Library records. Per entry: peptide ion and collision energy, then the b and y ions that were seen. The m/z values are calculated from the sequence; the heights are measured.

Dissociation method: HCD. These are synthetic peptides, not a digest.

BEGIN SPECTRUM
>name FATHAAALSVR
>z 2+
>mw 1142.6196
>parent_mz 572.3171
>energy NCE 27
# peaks
175.119; 11 (y1)
219.113; 17 (b2)
274.187; 2 (y2)
320.160; 7 (b3)
361.219; 10 (y3)
412.741; 93 (y8++)
457.219; 21 (b4)
463.264; 100 (y9++)
474.303; 10 (y4)
498.783; 26 (y10++)
528.257; 32 (b5)
545.341; 26 (y5)
599.294; 11 (b6)
616.378; 75 (y6)
670.331; 6 (b7)
687.415; 93 (y7)
783.415; 6 (b8)
824.474; 28 (y8)
870.447; 2 (b9)
925.521; 16 (y9)
END SPECTRUM

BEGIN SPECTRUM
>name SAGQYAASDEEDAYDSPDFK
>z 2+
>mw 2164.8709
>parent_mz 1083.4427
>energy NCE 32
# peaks
147.113; 6 (y1)
159.076; 49 (b2)
216.098; 15 (b3)
294.181; 47 (y2)
344.156; 35 (b4)
409.208; 8 (y3)
506.261; 90 (y4)
578.257; 10 (b6)
593.293; 100 (y5)
649.294; 5 (b7)
708.320; 44 (y6)
871.383; 35 (y7)
942.420; 37 (y8)
1057.447; 20 (y9)
1186.490; 14 (y10)
1315.532; 17 (y11)
1430.559; 19 (y12)
1517.591; 48 (y13)
1588.629; 45 (y14)
1659.666; 32 (y15)
1660.625; 13 (b16)
1822.729; 9 (y16)
END SPECTRUM

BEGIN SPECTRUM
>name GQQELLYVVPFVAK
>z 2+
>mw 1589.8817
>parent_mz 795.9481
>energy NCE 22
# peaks
147.113; 4 (y1)
186.087; 19 (b2)
218.150; 19 (y2)
314.146; 18 (b3)
317.218; 5 (y3)
443.188; 27 (b4)
464.287; 2 (y4)
556.273; 49 (b5)
561.340; 87 (y5)
574.858; 1 (y10++)
660.408; 61 (y6)
669.357; 62 (b6)
703.408; 25 (y12++)
759.476; 58 (y7)
767.437; 1 (y13++)
832.420; 23 (b7)
922.540; 100 (y8)
931.488; 23 (b8)
1030.557; 19 (b9)
1035.624; 54 (y9)
1127.609; 1 (b10)
1148.708; 21 (y10)
1274.678; 1 (b11)
1277.750; 13 (y11)
1373.746; 4 (b12)
1405.809; 6 (y12)
1444.783; 1 (b13)
END SPECTRUM

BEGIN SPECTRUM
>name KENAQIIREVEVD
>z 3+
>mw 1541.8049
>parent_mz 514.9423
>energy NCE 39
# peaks
134.045; 100 (y1)
233.113; 20 (y2)
258.145; 7 (b2)
286.145; 2 (b5++)
372.188; 6 (b3)
443.225; 5 (b4)
477.280; 11 (b8++)
541.801; 42 (b9++)
571.283; 7 (b5)
591.336; 21 (b10++)
655.857; 27 (b11++)
684.367; 5 (b6)
746.368; 2 (y6)
797.452; 5 (b7)
859.452; 4 (y7)
1082.595; 5 (b9)
1181.664; 2 (b10)
1310.706; 5 (b11)
END SPECTRUM

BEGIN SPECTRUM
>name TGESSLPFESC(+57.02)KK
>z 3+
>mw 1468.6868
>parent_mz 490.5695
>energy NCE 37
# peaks
147.113; 10 (y1)
159.076; 42 (b2)
261.639; 1 (y4++)
275.208; 10 (y2)
288.119; 10 (b3)
399.694; 2 (y6++)
435.238; 11 (y3)
448.221; 56 (y7++)
504.763; 3 (y8++)
522.270; 32 (y4)
548.279; 1 (y9++)
591.795; 2 (y10++)
651.313; 31 (y5)
798.381; 37 (y6)
895.434; 100 (y7)
1008.518; 5 (y8)
1095.550; 3 (y9)
1182.582; 2 (y10)
END SPECTRUM